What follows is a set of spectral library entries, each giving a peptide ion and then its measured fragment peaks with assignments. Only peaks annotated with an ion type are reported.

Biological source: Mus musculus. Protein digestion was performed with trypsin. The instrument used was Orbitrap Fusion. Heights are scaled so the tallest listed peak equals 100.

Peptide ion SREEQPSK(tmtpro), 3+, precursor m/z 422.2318
• 630.287 — 47 = b_5
• 613.259 — 24 = b_5-17
• 602.293 — 39 = a_5
• 538.354 — 100 = y_2
• 502.227 — 92 = b_4
• 484.217 — 19 = b_4-18
• 474.232 — 52 = a_4
• 451.321 — 51 = y_1
• 373.185 — 36 = b_3
• 356.157 — 28 = b_3-17
• 345.189 — 20 = a_3
• 305.216 — 31 = cleaved tag
• 227.114 — 63 = b_2-17
Estimated confidence: very high